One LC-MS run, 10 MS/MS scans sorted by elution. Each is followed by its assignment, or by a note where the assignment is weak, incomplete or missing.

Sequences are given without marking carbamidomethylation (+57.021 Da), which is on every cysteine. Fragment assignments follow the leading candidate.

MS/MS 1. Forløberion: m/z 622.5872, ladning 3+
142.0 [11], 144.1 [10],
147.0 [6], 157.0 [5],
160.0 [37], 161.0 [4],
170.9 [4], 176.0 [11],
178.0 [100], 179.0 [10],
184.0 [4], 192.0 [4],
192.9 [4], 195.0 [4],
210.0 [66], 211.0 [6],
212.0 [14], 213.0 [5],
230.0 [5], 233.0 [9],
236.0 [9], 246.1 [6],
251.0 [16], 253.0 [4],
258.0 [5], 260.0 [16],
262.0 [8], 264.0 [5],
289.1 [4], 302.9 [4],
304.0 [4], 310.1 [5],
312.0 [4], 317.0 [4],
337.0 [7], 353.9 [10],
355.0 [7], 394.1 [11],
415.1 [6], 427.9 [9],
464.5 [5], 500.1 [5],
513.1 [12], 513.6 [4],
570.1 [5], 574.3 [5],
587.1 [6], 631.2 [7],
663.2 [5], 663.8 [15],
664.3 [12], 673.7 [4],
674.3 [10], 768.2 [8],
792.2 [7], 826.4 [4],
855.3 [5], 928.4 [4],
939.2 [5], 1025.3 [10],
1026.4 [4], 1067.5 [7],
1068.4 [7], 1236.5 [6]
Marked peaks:
574.3 y5
631.2 y6 +G
768.2 y7 +H
928.4 y8 +C
464.5 y8^2+
1025.3 y9 +P
513.1 y9^2+
570.1 y10^2+ +N
1236.5 y11 +P
157.0 y1-H2O
415.1 y3-NH3
1026.4 y9 isotope
Candidates, best first:
- EDPCQPNPCHGAAPCR, 75%

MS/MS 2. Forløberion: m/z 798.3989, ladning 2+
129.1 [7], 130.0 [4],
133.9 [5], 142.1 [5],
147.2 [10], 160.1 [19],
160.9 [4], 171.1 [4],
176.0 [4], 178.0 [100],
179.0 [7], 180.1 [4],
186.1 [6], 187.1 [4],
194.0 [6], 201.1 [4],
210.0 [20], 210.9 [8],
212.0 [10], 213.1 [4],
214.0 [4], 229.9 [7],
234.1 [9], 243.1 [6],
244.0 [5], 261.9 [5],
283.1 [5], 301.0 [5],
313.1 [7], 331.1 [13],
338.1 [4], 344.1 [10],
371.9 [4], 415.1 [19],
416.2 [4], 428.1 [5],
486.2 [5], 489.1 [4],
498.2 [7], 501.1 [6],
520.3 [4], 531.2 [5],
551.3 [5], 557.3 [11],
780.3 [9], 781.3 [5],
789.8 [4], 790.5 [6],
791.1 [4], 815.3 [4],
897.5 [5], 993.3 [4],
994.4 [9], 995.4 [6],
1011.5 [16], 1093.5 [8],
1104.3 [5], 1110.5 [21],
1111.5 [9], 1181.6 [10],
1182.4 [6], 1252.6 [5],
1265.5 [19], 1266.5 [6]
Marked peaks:
147.2 y1 +K
234.1 y2 +S
331.1 y3 +P
897.5 y8
1011.5 y9 +N
1110.5 y10 +V
1181.6 y11 +A
1252.6 y12 +A
229.9 b2 +[Carbamyl]-GE
344.1 b3 +N
415.1 b4 +A
486.2 b5 +A
1265.5 b12
129.1 y1-H2O
313.1 y3-H2O
428.1 y4-NH3
498.2 y5-H2O
994.4 y9-NH3
1093.5 y10-NH3
212.0 b2-H2O
557.3 a6
416.2 b4 isotope
995.4 y9-NH3 isotope
1111.5 y10 isotope
1266.5 b12 isotope
Candidates, best first:
- [Carbamyl]-GENAAVNQRPANPSK, 90%
Mods: carbamylation on the N-terminus
Calculated monoisotopic mass: 1594.7812 Da

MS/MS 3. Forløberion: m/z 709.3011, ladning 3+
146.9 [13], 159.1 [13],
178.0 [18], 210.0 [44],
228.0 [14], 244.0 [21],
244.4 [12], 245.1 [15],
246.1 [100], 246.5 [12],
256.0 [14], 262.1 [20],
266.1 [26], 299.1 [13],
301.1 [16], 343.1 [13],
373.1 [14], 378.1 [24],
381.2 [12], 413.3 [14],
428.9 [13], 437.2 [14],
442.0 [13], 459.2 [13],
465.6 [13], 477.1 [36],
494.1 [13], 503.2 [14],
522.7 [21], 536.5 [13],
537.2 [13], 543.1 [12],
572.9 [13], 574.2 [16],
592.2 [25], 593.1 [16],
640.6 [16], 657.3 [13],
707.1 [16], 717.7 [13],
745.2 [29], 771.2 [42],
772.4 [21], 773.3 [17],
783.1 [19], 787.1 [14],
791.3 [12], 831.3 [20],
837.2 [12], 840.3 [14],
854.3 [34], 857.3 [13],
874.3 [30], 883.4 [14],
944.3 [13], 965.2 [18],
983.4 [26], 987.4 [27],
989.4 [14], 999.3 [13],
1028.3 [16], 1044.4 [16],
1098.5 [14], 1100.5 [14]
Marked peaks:
262.1 y2 +DK
477.1 y4 +SQ
592.2 y5 +D
707.1 y6 +D
854.3 y7 +F
983.4 y8 +E
1044.4 b9
522.7 b9^2+
373.1 y3-NH3
459.2 y4-H2O
574.2 y5-H2O
837.2 y7-NH3
246.1 a2
146.9 y1 or a1
Candidates, best first:
- [Carbamyl]-MVNNGHSFNVEFDDSQDK, 80%

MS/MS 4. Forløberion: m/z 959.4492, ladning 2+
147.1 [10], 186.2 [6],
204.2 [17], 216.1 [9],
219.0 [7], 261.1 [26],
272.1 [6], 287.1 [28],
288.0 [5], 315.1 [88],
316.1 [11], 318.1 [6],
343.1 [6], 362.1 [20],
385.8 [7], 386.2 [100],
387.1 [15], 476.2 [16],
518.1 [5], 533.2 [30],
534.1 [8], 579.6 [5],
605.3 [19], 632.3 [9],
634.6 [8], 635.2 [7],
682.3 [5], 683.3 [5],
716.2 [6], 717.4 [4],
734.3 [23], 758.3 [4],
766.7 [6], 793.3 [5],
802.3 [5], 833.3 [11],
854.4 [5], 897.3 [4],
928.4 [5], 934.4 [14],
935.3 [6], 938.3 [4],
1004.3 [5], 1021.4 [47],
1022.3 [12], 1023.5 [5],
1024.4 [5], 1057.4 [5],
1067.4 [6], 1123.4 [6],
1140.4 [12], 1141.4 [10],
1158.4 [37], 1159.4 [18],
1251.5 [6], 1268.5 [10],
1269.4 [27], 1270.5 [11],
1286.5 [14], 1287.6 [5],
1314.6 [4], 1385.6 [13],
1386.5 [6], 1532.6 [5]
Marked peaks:
147.1 y1 +K
204.2 y2 +G
261.1 y3 +G
362.1 y4 +T
476.2 y5 +N
605.3 y6 +E
734.3 y7 +E
833.3 y8 +V
934.4 y9 +T
1021.4 y10 +S
1158.4 y11 +H
579.6 y11^2+
1286.5 y12 +Q
1385.6 y13 +V
1532.6 y14 +F
802.3 y15^2+ +A
216.1 b2 +[Carbamyl]-GD
315.1 b3 +V
386.2 b4 +A
533.2 b5 +F
632.3 b6 +V
897.3 b8 +QH
186.2 y2-H2O
716.2 y7-H2O
1004.3 y10-NH3
1140.4 y11-H2O
1268.5 y12-H2O
1269.4 y12-NH3
1067.4 b10-H2O
287.1 a3
1057.4 a10
387.1 b4 isotope
534.1 b5 isotope
935.3 y9 isotope
1022.3 y10 isotope
1159.4 y11 isotope
1270.5 y12-NH3 isotope
1287.6 y12 isotope
1386.5 y13 isotope
Candidates, best first:
- [Carbamyl]-GDVAFVQHSTVEENTGGK, 90%
Mods: carbamylation on the N-terminus
Calculated monoisotopic mass: 1916.8864 Da

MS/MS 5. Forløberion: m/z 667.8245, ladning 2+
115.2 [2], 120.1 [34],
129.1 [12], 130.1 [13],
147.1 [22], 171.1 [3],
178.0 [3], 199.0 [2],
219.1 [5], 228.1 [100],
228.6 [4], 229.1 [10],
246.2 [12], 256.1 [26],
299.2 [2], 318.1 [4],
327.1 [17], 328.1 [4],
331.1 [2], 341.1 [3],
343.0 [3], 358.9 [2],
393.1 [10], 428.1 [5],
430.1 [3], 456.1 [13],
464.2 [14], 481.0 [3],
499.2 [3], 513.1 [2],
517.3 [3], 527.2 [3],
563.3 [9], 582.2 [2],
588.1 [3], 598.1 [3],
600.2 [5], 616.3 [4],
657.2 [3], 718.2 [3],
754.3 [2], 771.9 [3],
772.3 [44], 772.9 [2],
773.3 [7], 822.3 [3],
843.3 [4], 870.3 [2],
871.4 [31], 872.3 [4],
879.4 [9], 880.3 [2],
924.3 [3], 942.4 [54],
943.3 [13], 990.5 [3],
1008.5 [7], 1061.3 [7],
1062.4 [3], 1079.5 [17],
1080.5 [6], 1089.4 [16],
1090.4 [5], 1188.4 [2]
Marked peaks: -
Candidates, best first: none found

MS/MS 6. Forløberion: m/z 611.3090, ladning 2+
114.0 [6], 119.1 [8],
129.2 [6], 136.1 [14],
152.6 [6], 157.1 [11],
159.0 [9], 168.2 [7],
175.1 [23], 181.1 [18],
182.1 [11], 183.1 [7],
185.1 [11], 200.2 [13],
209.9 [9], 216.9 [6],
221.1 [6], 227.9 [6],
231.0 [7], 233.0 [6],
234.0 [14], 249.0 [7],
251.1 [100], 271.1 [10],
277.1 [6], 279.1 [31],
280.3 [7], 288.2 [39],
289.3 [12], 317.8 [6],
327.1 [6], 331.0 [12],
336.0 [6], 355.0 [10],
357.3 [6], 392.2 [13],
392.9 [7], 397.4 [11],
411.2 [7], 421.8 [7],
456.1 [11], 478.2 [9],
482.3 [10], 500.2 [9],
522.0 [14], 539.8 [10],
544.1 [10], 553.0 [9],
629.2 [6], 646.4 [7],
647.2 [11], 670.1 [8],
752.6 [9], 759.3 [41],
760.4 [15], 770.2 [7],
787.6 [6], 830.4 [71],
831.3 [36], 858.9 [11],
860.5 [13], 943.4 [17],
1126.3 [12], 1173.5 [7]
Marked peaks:
175.1 y1 +R
288.2 y2 +L
646.4 y5 +NED
759.3 y6 +L
830.4 y7 +A
943.4 y8 +I
279.1 b2 +DY
392.2 b3 +I
157.1 y1-H2O
271.1 y2-NH3
629.2 y5-NH3
251.1 a2
136.1 imm(Y)
760.4 y6 isotope
831.3 y7 isotope
Candidates, best first:
- DYIALNEDLR, 90%
Mods: none
Calculated monoisotopic mass: 1220.6037 Da

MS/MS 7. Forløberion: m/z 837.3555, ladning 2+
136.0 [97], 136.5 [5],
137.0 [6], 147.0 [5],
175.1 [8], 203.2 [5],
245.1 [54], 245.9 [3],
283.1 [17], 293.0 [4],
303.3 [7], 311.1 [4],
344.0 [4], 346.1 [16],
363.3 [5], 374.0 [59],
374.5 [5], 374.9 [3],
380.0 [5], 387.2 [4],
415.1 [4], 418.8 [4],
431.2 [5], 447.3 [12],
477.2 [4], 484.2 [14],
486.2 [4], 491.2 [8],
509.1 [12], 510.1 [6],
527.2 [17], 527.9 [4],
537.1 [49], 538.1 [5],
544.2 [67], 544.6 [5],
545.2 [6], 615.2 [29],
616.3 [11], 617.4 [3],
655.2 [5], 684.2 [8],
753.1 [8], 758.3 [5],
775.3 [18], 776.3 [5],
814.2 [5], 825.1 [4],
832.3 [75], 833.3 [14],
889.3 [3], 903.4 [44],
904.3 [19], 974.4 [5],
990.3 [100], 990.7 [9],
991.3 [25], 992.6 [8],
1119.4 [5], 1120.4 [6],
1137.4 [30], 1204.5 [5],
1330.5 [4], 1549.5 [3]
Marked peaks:
175.1 y1 +R
303.3 y2 +Q
447.3 y4 +GS
544.2 y5 +P
615.2 y6 +A
775.3 y7 +C
832.3 y8 +G
903.4 y9 +A
990.3 y10 +S
1137.4 y11 +F
245.1 b2 +FD[Dehydrated]
374.0 b3 +E
537.1 b4 +Y
684.2 b5 +F
527.2 y5-NH3
758.3 y7-NH3
1119.4 y11-H2O
1120.4 y11-NH3
753.1 b6-H2O
346.1 a3
509.1 a4
136.0 imm(Y)
538.1 b4 isotope
616.3 y6 isotope
776.3 y7 isotope
833.3 y8 isotope
904.3 y9 isotope
Candidates, best first:
- FD[Dehydrated]EYFSAGCAPGSQR, 85%
Mods: dehydration on D2
Calculated monoisotopic mass: 1672.6940 Da

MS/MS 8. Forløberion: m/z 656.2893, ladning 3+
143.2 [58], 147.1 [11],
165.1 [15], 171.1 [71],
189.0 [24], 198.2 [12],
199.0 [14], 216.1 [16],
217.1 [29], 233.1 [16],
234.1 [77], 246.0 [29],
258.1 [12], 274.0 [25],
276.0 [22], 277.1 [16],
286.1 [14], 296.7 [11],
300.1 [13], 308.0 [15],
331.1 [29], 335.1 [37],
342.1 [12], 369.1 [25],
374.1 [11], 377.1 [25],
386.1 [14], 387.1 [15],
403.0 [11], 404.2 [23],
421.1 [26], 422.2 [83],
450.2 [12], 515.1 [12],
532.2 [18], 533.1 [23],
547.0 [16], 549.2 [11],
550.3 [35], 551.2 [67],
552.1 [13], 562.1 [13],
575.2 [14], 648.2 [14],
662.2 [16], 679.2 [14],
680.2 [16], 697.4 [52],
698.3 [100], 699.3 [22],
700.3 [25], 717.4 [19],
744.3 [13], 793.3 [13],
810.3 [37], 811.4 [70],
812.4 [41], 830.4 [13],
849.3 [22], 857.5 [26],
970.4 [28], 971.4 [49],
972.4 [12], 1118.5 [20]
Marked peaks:
147.1 y1 +K
234.1 y2 +S
335.1 y3 +T
422.2 y4 +S
551.2 y5 +Q[Deamidated]
698.3 y6 +F
811.4 y7 +L
971.4 y8 +C
1118.5 y9 +F
171.1 b2 +AV
387.1 b4 +TD
648.2 b6 +CT
849.3 b8 +SN
216.1 y2-H2O
217.1 y2-NH3
404.2 y4-H2O
143.2 a2
552.1 y5 isotope
699.3 y6 isotope
812.4 y7 isotope
972.4 y8 isotope
Candidates, best first:
- AVTDCTSNFCLFQ[Deamidated]STSK, 80%
- AVTDCTSN[Deamidated]FCLFQSTSK, 10%
Positional isomers that this scan does not fully resolve.

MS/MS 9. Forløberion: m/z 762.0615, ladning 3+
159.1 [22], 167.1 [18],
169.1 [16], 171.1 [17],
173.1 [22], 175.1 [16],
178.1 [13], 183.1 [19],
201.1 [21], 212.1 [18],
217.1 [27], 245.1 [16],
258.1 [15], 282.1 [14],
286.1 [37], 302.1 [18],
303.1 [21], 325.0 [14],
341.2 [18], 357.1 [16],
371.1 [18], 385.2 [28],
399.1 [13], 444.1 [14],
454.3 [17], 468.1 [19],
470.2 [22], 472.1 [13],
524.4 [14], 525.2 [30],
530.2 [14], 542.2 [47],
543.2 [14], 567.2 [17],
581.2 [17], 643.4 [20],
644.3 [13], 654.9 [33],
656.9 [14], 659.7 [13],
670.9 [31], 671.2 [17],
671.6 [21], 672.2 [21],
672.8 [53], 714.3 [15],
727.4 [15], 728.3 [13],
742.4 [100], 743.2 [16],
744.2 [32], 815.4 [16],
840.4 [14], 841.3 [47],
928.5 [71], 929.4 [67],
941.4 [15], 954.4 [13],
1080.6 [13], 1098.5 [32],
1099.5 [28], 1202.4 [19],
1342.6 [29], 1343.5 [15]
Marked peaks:
175.1 y1 +R
542.2 y4 +YGF
671.2 y5 +E
742.4 y6 +A
841.3 y7 +V
928.5 y8 +S
1098.5 y10 +GL
1342.6 y12 +PF
171.1 b2 +IG
286.1 b3 +D
399.1 b4 +L
941.4 b9
525.2 y4-NH3
567.2 b6-H2O
258.1 a3
470.2 a5
543.2 y4 isotope
743.2 y6 isotope
1343.5 y12 isotope
Candidates, best first:
- IGDLVSIDQPFGLSVAEYGFR selected as M+1, 99%
Mods: none
Calculated monoisotopic mass: 2282.1583 Da

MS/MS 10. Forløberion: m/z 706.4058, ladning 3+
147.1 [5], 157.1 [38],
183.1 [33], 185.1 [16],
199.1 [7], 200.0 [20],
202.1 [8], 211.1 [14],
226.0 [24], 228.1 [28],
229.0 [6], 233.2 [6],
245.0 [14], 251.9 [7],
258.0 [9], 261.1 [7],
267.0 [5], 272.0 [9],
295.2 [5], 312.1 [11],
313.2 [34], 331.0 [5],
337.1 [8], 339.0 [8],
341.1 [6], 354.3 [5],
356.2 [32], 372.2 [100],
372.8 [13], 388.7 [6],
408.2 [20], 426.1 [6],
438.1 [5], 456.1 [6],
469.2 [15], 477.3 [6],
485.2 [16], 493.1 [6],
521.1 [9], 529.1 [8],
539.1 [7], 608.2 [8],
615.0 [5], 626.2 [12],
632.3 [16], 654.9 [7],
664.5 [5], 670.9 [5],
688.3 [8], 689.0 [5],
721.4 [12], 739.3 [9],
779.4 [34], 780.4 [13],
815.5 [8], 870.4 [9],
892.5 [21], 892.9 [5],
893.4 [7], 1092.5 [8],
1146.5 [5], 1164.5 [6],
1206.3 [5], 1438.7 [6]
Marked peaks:
147.1 y1 +K
372.2 y3 +PQ
485.2 y4 +L
632.3 y5 +F
779.4 y6 +F
892.5 y7 +I
1092.5 y9 +SI
1438.7 y13
157.1 b1 +[Carbamyl]-I
228.1 b2 +A
356.2 b3 +Q
469.2 b4 +L
200.0 a2
Candidates, best first:
- [Carbamyl]-IAQLPLTGSTSIIFFLPQK, 85%
Mods: carbamylation on the N-terminus
Calculated monoisotopic mass: 2116.1932 Da

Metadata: Digestion was done with trypsin. Fragmentation mode: HCD. Fragment m/z values are accurate only to about 0.5.